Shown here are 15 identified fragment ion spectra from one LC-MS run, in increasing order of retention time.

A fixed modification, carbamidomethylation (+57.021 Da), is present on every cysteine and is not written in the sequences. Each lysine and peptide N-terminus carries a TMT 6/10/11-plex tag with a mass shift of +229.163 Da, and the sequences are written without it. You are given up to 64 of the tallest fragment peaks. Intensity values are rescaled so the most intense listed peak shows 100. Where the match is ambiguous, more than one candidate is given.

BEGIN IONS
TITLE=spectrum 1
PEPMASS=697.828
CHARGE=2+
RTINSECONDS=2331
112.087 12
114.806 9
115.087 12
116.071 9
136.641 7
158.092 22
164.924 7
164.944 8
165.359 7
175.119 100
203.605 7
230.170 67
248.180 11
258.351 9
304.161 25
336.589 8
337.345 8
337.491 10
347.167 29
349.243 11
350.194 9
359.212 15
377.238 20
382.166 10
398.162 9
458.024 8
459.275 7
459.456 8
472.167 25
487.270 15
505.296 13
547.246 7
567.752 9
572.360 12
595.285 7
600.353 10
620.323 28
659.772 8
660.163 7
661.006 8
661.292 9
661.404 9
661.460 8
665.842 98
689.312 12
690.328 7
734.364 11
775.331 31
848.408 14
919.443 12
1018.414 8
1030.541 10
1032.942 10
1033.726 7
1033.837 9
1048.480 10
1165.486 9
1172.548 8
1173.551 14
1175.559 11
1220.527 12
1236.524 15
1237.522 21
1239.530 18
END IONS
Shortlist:
  FQDNNAEGDR | 99%
Bond coverage: 8 of 9
Explained peaks: 175.119 (y1), 230.170 (cleaved tag), 775.331 (y7), 347.167 (y3), 620.323 (b3), 158.092 (y1-17), 377.238 (b1), 848.408 (b5), 505.296 (b2), 112.087 (imm. R-17), 689.312 (precursor-17(2+)), 919.443 (b6), 1220.527 (b9), 349.243 (a1), 734.364 (b4), 1048.480 (b7), 661.292 (y6), 1018.414 (y9), 547.246 (y5)

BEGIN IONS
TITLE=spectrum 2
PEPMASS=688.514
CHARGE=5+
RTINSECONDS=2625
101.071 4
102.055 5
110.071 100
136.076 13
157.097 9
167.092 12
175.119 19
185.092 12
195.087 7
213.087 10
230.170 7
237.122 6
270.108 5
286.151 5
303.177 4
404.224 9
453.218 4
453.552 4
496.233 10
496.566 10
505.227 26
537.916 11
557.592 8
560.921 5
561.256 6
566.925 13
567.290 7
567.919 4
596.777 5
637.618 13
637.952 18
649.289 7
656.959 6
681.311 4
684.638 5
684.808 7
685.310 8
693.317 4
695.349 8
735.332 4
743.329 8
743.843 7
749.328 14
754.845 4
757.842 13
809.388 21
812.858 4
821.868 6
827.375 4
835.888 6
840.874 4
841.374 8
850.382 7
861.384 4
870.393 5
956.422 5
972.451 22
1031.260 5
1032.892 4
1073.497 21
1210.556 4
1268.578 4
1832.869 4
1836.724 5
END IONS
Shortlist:
  CDNCRRPGAAEPSPDGTTGHTYNQYTQR | 90%
Bond coverage: 11 of 27
Explained peaks: 110.071 (imm. H), 505.227 (b2), 972.451 (y7), 1073.497 (y8), 809.388 (y6), 175.119 (y1), 136.076 (imm. Y), 167.092 (int. GH-28), 185.092 (int. PS), 213.087 (int. PD), 157.097 (int. PS-28), 404.224 (y3), 695.349 (y5), 567.290 (y4), 230.170 (cleaved tag), 195.087 (int. GH), 270.108 (int. PDG), 684.638 (y18(3+)), 102.055 (imm. E), 596.777 (y9-18(2+)), 286.151 (y2-17), 812.858 (y14-17(2+)), 101.071 (imm. Q), 754.845 (y13-18(2+)), 1210.556 (y9), 861.384 (y15-17(2+)), 303.177 (y2)

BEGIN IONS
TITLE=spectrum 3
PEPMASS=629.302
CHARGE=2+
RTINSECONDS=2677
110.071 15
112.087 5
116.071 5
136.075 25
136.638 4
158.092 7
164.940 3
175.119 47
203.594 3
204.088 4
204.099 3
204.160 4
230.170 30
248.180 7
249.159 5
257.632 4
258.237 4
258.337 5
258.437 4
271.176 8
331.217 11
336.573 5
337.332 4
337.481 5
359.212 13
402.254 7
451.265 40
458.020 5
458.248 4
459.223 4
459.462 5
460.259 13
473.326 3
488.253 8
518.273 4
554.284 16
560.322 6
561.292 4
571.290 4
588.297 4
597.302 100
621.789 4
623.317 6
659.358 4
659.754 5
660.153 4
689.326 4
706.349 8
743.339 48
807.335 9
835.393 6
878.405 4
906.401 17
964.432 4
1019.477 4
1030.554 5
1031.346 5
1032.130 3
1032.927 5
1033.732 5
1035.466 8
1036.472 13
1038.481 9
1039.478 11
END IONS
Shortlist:
  EEM[+15.9949]GDYIR | 98%
Bond coverage: 5 of 7
Explained peaks: 597.302 (precursor-64(2+)), 743.339 (b5-64), 175.119 (y1), 451.265 (y3), 230.170 (cleaved tag), 136.075 (imm. Y), 906.401 (b6-64), 359.212 (b1), 460.259 (a2), 331.217 (a1), 807.335 (b5), 706.349 (y6-64), 488.253 (b2), 271.176 (y2-17), 158.092 (y1-17), 835.393 (y7-64), 623.317 (y5), 112.087 (imm. R-17), 571.290 (b3-64)

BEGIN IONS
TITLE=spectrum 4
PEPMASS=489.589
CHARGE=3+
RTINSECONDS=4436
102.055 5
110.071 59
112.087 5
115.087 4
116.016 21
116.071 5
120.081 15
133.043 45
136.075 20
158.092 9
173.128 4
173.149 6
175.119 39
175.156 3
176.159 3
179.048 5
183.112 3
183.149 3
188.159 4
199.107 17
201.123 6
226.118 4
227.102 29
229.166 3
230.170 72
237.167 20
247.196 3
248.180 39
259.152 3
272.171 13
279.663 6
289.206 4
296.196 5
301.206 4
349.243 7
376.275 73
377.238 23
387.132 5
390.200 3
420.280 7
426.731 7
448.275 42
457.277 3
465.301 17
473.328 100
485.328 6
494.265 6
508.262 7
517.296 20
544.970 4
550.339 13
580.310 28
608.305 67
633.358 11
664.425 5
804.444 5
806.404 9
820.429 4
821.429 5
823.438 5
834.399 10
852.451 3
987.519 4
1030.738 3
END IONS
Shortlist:
  FACPECPK | 99%
Bond coverage: 6 of 7
Explained peaks: 473.328 (y2), 376.275 (y1), 230.170 (cleaved tag), 608.305 (b3), 133.043 (imm. C(cam)), 448.275 (b2), 227.102 (int. PE), 580.310 (a3), 377.238 (b1), 237.167 (y2(2+)), 199.107 (int. PE-28), 120.081 (imm. F), 633.358 (y3), 834.399 (b5), 806.404 (a5), 349.243 (a1), 420.280 (a2), 102.055 (imm. E), 387.132 (int. CPE)

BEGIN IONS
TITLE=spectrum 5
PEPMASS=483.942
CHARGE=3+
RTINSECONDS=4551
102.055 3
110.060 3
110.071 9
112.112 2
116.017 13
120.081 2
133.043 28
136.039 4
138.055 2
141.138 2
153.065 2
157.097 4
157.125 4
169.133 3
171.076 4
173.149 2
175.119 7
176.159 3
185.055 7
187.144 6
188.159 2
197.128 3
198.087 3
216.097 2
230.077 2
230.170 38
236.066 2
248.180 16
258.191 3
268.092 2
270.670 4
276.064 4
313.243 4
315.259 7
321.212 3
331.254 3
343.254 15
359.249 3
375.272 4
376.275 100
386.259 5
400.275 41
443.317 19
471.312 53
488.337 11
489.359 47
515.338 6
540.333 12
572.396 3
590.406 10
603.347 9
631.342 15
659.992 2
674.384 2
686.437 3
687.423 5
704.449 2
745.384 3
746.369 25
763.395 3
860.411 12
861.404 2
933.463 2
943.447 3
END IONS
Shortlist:
  LGACNDTLK | 99%
Bond coverage: 8 of 8
Explained peaks: 376.275 (y1), 471.312 (b3), 489.359 (y2), 400.275 (b2), 230.170 (cleaved tag), 133.043 (imm. C(cam)), 443.317 (a3), 631.342 (b4), 343.254 (b1), 860.411 (b6), 590.406 (y3), 603.347 (a4), 315.259 (a1), 687.423 (y4-18), 745.384 (b5), 359.249 (y1-17), 572.396 (y3-18), 943.447 (b7-18), 230.077 (int. ND)

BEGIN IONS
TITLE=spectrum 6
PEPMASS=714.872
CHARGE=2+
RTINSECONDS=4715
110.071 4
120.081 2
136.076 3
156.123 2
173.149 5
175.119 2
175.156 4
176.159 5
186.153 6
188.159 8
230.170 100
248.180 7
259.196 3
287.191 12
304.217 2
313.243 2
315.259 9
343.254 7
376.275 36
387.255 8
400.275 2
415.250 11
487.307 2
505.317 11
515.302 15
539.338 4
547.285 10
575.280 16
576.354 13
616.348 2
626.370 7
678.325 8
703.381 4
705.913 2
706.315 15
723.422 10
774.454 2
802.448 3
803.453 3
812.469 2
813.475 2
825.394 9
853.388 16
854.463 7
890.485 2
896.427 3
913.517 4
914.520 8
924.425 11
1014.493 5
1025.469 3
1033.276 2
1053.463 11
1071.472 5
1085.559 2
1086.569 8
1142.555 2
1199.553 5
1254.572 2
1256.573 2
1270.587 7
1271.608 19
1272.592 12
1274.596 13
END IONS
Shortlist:
  GQCMFAEK | 99%
Bond coverage: 7 of 7
Explained peaks: 230.170 (cleaved tag), 376.275 (y1), 575.280 (b3), 853.388 (b5), 706.315 (b4), 576.354 (y3), 287.191 (b1), 924.425 (b6), 1053.463 (b7), 505.317 (y2), 415.250 (b2), 723.422 (y4), 547.285 (a3), 825.394 (a5), 678.325 (a4), 387.255 (a2), 854.463 (y5), 1014.493 (y6), 259.196 (a1), 1025.469 (a7), 896.427 (a6), 120.081 (imm. F), 1142.555 (y7), 487.307 (y2-18)
Likely interfering peptide: IGDTSVSYK, charge 2, m/z 714.41; its peaks: 400.275 (b2), 515.302 (b3), 539.338 (y2), 616.348 (b4), 626.370 (y3), 703.381 (b5), 802.448 (b6), 812.469 (y5), 913.517 (y6), 1085.559 (y8)

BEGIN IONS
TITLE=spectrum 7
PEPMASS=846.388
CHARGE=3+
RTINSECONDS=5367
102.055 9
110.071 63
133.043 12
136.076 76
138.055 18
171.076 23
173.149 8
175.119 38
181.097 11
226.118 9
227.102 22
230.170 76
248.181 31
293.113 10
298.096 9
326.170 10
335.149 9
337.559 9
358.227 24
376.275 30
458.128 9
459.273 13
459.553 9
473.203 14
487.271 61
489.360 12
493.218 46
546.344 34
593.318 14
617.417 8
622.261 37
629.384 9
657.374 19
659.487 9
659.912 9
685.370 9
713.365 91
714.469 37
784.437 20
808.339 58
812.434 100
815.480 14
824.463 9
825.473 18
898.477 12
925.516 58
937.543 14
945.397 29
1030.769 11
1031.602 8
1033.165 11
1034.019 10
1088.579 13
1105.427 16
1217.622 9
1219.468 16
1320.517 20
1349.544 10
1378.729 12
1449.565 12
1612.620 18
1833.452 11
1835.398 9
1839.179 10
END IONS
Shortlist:
  QEPEVIYETNCHWEGCTR | 90%
Bond coverage: 14 of 17
Explained peaks: 812.434 (b5), 713.365 (b4), 230.170 (cleaved tag), 136.076 (imm. Y), 110.071 (imm. H), 487.271 (b2), 808.339 (y6), 925.516 (b6), 493.218 (y4), 175.119 (y1), 622.261 (y5), 945.397 (y7), 358.227 (b1), 227.102 (int. EP), 1320.517 (y10), 784.437 (a5), 1612.620 (y12), 1219.468 (y9), 1105.427 (y8), 473.203 (y7(2+)), 1088.579 (b7), 459.273 (a2), 1449.565 (y11), 133.043 (imm. C(cam)), 293.113 (int. YE), 326.170 (int. PEV), 1217.622 (b8), 298.096 (int. CH), 102.055 (imm. E), 685.370 (a4)

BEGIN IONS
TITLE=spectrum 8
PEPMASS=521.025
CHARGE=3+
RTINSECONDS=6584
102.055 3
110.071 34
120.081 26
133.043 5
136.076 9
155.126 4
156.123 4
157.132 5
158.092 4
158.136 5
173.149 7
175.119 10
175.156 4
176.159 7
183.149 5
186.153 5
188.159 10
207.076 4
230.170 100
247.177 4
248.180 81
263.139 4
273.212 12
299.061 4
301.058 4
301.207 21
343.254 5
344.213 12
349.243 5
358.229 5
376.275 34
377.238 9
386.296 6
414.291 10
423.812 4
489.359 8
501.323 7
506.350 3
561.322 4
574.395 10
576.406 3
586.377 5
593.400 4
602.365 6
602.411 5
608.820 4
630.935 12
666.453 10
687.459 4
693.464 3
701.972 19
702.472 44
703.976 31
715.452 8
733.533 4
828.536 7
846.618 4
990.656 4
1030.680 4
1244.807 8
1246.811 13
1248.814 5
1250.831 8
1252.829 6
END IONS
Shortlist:
  AISTLLKK | 99%
Bond coverage: 7 of 7
Explained peaks: 230.170 (cleaved tag), 376.275 (y1), 301.207 (b1), 273.212 (a1), 630.935 (y7(2+)), 414.291 (b2), 574.395 (y6(2+)), 715.452 (b5), 501.323 (b3), 828.536 (b6), 602.365 (b4), 386.296 (a2), 733.533 (y2), 423.812 (y3(2+)), 687.459 (a5), 593.400 (b7(2+)), 846.618 (y3)

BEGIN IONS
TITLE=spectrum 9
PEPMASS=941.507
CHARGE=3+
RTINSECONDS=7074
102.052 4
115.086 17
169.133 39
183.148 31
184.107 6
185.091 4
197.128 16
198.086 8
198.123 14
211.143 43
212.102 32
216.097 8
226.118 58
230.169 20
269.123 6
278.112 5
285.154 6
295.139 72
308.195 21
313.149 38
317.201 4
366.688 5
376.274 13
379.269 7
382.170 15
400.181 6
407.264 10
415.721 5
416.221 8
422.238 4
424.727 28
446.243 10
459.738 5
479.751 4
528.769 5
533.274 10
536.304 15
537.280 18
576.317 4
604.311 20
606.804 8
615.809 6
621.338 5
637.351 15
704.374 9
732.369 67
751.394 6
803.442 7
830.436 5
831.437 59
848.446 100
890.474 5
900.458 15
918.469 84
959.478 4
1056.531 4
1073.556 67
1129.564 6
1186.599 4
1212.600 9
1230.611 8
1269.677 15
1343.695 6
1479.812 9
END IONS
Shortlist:
  SESAQVSPNTIPLPVPQPNTCK | 99%
Bond coverage: 17 of 21
Explained peaks: 848.446 (y5), 918.469 (b7), 295.139 (int. PNT-18), 732.369 (b5), 1073.556 (y7), 831.437 (b6), 226.118 (int. PQ), 211.143 (int. IP), 169.133 (int. PV-28), 313.149 (int. PNT), 212.102 (int. PN), 183.148 (int. IP-28), 424.727 (y5(2+)), 308.195 (int. PLP), 604.311 (b4), 230.169 (cleaved tag), 537.280 (y7(2+)), 197.128 (int. PV), 1269.677 (y9), 536.304 (y2), 637.351 (y3), 900.458 (b7-18), 198.123 (int. PQ-28), 376.274 (y1), 407.264 (int. PLPV), 533.274 (b3), 446.243 (b2), 1479.812 (y11), 704.374 (a5), 1212.600 (b10-18), 1230.611 (b10), 198.086 (int. NT-18), 216.097 (int. NT), 803.442 (a6), 184.107 (int. PN-28), 751.394 (y4), 1343.695 (b11), 400.181 (int. SPNT), 1129.564 (b9), 890.474 (a7), 830.436 (y5-18), 528.769 (y7-17(2+)), 415.721 (y5-18(2+)), 959.478 (y6-17), 1056.531 (y7-17), 185.091 (int. SP), 317.201 (b1), 479.751 (y6-18(2+)), 576.317 (a4), 422.238 (int. PVPQ)

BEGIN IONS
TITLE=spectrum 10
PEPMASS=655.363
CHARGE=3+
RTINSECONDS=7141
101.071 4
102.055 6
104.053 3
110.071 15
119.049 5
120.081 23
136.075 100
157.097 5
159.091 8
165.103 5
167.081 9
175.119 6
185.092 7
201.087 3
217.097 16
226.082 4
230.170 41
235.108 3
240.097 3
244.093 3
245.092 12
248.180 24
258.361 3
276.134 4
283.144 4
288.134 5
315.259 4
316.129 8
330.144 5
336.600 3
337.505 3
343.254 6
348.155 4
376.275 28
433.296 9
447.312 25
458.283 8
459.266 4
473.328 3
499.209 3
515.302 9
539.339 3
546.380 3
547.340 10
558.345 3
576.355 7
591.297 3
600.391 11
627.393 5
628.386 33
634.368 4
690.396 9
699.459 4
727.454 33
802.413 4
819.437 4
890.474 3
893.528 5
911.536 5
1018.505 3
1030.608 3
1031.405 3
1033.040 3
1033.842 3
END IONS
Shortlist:
  LDGLVPSYAENEAK | 99%
Bond coverage: 12 of 13
Explained peaks: 136.075 (imm. Y), 230.170 (cleaved tag), 727.454 (b5), 628.386 (b4), 376.275 (y1), 447.312 (y2), 600.391 (a4), 167.081 (int. PS-18), 515.302 (b3), 690.396 (y4), 458.283 (b2), 185.092 (int. PS), 576.355 (y3), 102.055 (imm. E), 343.254 (b1), 911.536 (b7), 893.528 (b7-18), 330.144 (int. PSY-18), 157.097 (int. PS-28), 699.459 (a5), 819.437 (y5), 348.155 (int. PSY), 315.259 (a1), 226.082 (int. EN-18), 802.413 (y5-17), 201.087 (int. AE), 558.345 (y3-18), 235.108 (int. YA), 244.093 (int. EN), 890.474 (y6)

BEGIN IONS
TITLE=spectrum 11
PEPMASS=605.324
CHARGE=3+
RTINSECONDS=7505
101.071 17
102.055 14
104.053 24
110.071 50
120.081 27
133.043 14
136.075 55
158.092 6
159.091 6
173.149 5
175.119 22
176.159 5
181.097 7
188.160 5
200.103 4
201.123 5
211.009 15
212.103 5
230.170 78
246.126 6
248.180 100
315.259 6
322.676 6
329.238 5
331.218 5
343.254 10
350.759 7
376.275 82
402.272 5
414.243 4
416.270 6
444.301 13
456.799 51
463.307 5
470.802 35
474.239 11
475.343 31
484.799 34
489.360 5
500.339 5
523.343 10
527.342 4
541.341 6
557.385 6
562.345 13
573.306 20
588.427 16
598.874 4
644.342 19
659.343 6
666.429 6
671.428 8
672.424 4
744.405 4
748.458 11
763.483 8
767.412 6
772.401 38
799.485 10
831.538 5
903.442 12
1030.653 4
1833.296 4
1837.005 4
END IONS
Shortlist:
  DEVAQMYCLVK | 99%
Bond coverage: 9 of 10
Explained peaks: 376.275 (y1), 230.170 (cleaved tag), 136.075 (imm. Y), 772.401 (b5), 475.343 (y2), 104.053 (imm. M), 573.306 (b3), 644.342 (b4), 101.071 (imm. Q), 588.427 (y3), 102.055 (imm. E), 133.043 (imm. C(cam)), 903.442 (b6), 474.239 (b2), 748.458 (y4), 744.405 (a5)

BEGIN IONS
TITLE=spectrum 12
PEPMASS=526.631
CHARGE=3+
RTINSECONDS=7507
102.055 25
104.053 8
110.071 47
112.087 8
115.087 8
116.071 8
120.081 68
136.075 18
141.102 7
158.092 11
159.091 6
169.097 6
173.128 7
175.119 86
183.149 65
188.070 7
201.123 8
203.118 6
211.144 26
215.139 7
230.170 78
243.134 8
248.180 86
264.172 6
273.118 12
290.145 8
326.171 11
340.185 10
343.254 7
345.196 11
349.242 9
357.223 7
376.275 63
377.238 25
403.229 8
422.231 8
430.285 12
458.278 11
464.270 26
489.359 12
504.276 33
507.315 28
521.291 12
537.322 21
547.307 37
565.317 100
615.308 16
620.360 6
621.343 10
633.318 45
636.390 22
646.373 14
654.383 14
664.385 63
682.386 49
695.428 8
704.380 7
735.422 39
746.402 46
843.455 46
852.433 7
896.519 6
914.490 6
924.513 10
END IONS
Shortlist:
  FSTVAPLETLDR | 99%
Bond coverage: 11 of 11
Explained peaks: 565.317 (b3), 175.119 (y1), 230.170 (cleaved tag), 120.081 (imm. F), 183.149 (int. PL-28), 664.385 (b4), 843.455 (y7), 746.402 (y6), 633.318 (y5), 735.422 (b5), 547.307 (b3-18), 504.276 (y4), 464.270 (b2), 211.144 (int. PL), 377.238 (b1), 102.055 (imm. E), 636.390 (a4), 537.322 (a3), 615.308 (y5-18), 646.373 (b4-18), 273.118 (y2-17), 158.092 (y1-17), 340.185 (int. PLE), 349.242 (a1), 422.231 (y7(2+)), 201.123 (int. TV), 290.145 (y2), 403.229 (y3), 112.087 (imm. R-17), 243.134 (int. LE), 173.128 (int. TV-28), 141.102 (int. AP-28), 215.139 (int. TL), 169.097 (int. AP), 914.490 (y8)

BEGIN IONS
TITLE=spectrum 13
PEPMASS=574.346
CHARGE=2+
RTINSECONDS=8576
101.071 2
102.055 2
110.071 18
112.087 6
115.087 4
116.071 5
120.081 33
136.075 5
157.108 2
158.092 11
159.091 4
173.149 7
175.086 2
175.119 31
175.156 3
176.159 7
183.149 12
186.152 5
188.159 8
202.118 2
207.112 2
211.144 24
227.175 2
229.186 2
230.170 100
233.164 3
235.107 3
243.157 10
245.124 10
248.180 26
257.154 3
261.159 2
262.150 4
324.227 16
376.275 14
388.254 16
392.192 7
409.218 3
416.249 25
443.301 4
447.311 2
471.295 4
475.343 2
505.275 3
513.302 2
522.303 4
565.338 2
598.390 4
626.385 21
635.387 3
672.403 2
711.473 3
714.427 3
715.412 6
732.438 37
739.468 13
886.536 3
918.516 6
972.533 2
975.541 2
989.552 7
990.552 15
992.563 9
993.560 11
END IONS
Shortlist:
  WPLLFSR | 99%
Bond coverage: 6 of 6
Explained peaks: 230.170 (cleaved tag), 732.438 (y6), 120.081 (imm. F), 175.119 (y1), 416.249 (b1), 626.385 (b3), 388.254 (a1), 324.227 (int. PLL), 739.468 (b4), 158.092 (y1-17), 245.124 (y2-17), 392.192 (y3-17), 715.412 (y6-17), 112.087 (imm. R-17), 159.091 (imm. W), 598.390 (a3), 262.150 (y2), 522.303 (y4), 471.295 (int. PLLF), 711.473 (a4), 409.218 (y3), 505.275 (y4-17), 635.387 (y5), 886.536 (b5), 714.427 (y6-18), 513.302 (b2), 157.108 (y1-18), 565.338 (precursor-18(2+))

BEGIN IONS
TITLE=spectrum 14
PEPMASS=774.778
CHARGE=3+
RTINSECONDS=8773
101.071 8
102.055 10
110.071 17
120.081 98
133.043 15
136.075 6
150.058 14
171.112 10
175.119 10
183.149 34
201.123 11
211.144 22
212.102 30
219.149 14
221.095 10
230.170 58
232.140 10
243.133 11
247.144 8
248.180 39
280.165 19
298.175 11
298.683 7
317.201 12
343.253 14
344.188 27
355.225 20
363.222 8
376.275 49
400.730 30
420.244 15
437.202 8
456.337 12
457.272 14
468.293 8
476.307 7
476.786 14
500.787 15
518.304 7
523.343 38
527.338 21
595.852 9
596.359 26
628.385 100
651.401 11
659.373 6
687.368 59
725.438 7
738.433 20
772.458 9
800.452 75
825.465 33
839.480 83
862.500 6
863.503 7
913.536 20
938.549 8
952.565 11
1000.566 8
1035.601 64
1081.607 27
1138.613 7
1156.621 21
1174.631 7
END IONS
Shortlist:
  SPLCLLSSSLPLSSQFK | 99%
Bond coverage: 14 of 16
Explained peaks: 120.081 (imm. F), 800.452 (b5), 1035.601 (y7), 687.368 (b4), 230.170 (cleaved tag), 376.275 (y1), 523.343 (y2), 825.465 (y5), 527.338 (b3), 1156.621 (b9-18), 738.433 (y4), 913.536 (b6), 280.165 (int. SLP-18), 133.043 (imm. C(cam)), 317.201 (b1), 651.401 (y3), 298.175 (int. SLP), 772.458 (a5), 1000.566 (b7), 938.549 (y6), 101.071 (imm. Q), 1174.631 (b9), 518.304 (y7(2+)), 659.373 (a4)

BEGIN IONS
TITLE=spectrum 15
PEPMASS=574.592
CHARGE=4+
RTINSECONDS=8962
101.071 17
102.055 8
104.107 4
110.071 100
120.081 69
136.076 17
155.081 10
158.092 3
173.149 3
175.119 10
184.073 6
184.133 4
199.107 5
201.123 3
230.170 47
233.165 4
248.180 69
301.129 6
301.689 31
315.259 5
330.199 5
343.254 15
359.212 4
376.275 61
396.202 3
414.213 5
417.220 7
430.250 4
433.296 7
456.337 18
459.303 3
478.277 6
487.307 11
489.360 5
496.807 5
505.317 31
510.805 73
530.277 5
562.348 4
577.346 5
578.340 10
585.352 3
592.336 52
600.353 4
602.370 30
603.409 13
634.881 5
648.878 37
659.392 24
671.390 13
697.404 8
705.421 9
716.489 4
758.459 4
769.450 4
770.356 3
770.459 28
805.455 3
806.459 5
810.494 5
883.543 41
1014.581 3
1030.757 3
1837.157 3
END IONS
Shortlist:
  EAIGAVIHYLLQVGPEK | 99%
Bond coverage: 15 of 16
Explained peaks: 110.071 (imm. H), 510.805 (b8(2+)), 376.275 (y1), 592.336 (b9(2+)), 230.170 (cleaved tag), 883.543 (b7), 648.878 (b10(2+)), 505.317 (y2), 301.689 (y3(2+)), 602.370 (y3), 770.459 (b6), 659.392 (y4), 136.076 (imm. Y), 101.071 (imm. Q), 671.390 (b5), 487.307 (y2-18), 155.081 (int. GP), 705.421 (b11(2+)), 102.055 (imm. E), 301.129 (int. HY), 330.199 (y4(2+)), 414.213 (int. IHY), 769.450 (b12(2+)), 430.250 (b2), 600.353 (b4), 758.459 (y5), 359.212 (b1)

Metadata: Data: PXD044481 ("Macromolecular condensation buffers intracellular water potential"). Taxonomy: Mus musculus. Enzymatic digestion was performed using trypsin. Spectra from Q Exactive, fragmentation method HCD.